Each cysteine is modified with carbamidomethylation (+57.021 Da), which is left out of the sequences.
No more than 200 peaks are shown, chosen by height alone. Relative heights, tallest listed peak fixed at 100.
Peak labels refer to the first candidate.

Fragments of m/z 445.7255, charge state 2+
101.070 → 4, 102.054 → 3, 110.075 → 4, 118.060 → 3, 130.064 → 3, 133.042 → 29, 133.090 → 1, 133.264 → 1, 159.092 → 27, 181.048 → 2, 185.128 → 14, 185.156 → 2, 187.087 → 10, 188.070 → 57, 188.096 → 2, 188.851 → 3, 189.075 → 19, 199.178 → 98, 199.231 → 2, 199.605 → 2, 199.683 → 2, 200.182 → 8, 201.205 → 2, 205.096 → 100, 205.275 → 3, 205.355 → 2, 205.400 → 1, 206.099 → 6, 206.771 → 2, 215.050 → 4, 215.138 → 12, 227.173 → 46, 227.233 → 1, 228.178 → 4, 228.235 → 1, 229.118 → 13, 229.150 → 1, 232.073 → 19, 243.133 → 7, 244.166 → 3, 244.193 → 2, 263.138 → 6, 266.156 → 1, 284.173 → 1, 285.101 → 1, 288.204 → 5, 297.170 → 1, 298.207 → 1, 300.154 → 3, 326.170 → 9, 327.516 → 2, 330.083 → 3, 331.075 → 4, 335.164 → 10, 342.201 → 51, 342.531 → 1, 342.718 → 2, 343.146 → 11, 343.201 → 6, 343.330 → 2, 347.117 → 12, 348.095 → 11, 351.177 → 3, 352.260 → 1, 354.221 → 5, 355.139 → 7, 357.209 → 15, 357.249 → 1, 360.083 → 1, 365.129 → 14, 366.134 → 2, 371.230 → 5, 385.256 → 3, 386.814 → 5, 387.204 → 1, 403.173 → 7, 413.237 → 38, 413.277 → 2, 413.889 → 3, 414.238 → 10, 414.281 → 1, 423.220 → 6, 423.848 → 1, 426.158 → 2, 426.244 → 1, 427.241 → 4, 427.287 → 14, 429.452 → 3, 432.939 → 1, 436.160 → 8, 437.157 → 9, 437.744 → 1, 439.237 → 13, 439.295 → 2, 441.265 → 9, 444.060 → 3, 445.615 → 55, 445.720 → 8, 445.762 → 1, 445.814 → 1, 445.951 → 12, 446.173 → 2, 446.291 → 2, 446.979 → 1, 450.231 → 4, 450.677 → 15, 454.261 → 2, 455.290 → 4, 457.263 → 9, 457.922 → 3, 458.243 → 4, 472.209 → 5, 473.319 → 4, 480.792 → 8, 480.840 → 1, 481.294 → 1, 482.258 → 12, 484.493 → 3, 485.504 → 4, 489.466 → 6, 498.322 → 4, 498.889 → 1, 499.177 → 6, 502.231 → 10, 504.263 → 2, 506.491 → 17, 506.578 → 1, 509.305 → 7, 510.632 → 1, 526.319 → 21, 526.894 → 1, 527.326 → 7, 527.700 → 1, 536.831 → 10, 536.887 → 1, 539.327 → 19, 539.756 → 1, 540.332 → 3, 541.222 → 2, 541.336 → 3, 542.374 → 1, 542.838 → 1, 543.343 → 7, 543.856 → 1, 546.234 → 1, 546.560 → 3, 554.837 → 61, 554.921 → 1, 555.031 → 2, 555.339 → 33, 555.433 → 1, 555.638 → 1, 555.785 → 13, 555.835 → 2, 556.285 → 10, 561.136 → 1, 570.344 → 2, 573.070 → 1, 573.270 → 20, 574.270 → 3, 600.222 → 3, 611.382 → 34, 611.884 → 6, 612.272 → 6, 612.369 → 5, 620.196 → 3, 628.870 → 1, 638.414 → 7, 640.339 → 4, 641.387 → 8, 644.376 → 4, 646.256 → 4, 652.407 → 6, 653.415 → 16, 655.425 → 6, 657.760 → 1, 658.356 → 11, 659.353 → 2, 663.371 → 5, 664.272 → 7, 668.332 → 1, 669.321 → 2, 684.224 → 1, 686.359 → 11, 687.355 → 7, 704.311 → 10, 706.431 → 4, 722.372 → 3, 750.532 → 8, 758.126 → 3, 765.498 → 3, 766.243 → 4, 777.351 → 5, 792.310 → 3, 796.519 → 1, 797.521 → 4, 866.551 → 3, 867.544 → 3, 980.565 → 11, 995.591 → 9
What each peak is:
* 205.10 = y1 +W
* 365.13 = y2 +C
* 436.16 = y3 +A
* 664.27 = y5 +DI
* 777.35 = y6 +L
* 227.17 = b2 +LL
* 342.20 = b3 +D
* 455.29 = b4 +I
* 526.32 = b5 +A
* 686.36 = b6 +C
* 187.09 = y1-H2O
* 347.12 = y2-H2O
* 646.26 = y5-H2O
* 668.33 = b6-H2O
* 199.18 = a2
* 427.29 = a4
* 658.36 = a6
* 445.72 = precursor²⁺
* 300.15 = internal-DIA
* 413.24 = internal-LDIA
* 133.04 = imm. C(cam)
* 159.09 = imm. W
* 228.18 = b2 M+1
* 366.13 = y2 M+1
* 414.24 = internal-LDIA M+1
* 527.33 = b5 M+1
* 659.35 = a6 M+1
Candidate sequences: {"LLDIACW": "near certain, 98%"}
Elemental formula: C41H63N9O11S
Monoisotopic mass: 889.4368 Da
Error: -0.4 ppm
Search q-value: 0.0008
Protein: Cathepsin D (CTSD, P07339)
Residues: 112-118
Organism: Homo sapiens
Measured neutral mass: 889.436 Da
Cleavage: one end was not made by the enzyme
Stretches of unproven order: none

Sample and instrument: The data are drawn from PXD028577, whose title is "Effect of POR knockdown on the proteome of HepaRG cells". Sample source (organism): Homo sapiens. Conditions of this sample: strain: HepaRG; material: differentiated HepaRG cells. Proteins were digested with trypsin. Acquisition was done on 6550 iFunnel Q-TOF LC/MS.